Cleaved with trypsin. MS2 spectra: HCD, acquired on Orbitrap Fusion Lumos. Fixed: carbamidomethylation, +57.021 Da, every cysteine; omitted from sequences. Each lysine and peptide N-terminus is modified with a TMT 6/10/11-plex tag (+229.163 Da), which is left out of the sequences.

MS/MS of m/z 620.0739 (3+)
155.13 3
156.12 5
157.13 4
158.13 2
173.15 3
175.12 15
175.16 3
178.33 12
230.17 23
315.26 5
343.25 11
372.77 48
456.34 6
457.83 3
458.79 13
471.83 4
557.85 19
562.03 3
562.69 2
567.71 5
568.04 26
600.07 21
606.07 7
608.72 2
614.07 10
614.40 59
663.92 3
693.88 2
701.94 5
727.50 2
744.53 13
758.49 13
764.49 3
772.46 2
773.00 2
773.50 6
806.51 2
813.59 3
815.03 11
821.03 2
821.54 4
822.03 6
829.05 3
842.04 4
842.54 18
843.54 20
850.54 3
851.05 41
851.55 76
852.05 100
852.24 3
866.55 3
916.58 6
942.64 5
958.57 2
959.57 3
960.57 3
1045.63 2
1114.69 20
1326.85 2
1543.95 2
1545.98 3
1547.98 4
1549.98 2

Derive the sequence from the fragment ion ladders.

Precursor neutral mass is 1857.200 Da (m/z 620.0739, charge state 3+).

From a start of water plus a proton (19.018), the y ions read from the C-terminal end:
y1 175.12: +156.10 = R
y 744.53: +569.41 = a stretch of undetermined residues
y 916.58: +172.05 = a gap that fits D + G (order open)
y 1045.63: +129.05 = E
Delta mass, final y ion to intact peptide (MH+): 812.58 = a stretch of undetermined residues

b series (read from the N-terminus; start 1.007, a proton):
b1 343.25: +342.24 = L/I with the terminal +229.16
b2 456.34: +113.09 = L/I
b3 813.59: +357.25 = K(+229.16)
b4 942.64: +129.05 = E
b6 1114.69: +172.05 = a gap that fits D + G (order open)
b8 1326.85: +212.16 = a gap that fits L/I + V (order open)
Taking water and the last b ion from MH+ leaves 513.35 = a gap that fits K(+229.16) + R (order open)

The complement of y 175.12 lies 357.24 from b 1326.85: K(+229.16)

Putting the steps together: LLKE[172.05][212.16]KR. This is not a full sequence. Read L as L or I.

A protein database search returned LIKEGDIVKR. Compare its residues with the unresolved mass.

172.05 = GD (calculated 172.048)
212.16 = IV (calculated 212.152)
Whole peptide: calculated 1857.202 Da, measured 1857.200.

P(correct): 0.99
Marked peaks: 175.12 (y1+) | 744.53 (y4+) | 372.77 (y4++) | 916.58 (y6+) | 458.79 (y6++) | 1045.63 (y7+) | 701.94 (y8++) | 758.49 (y9++) | 343.25 (b1+) | 456.34 (b2+) | 813.59 (b3+) | 942.64 (b4+) | 471.83 (b4++) | 1114.69 (b6+) | 557.85 (b6++) | 1326.85 (b8+) | 663.92 (b8++) | 727.50 (y4-NH3+) | 315.26 (a1+) | 614.07 (parent-H2O+++) | 230.17 (whole tag)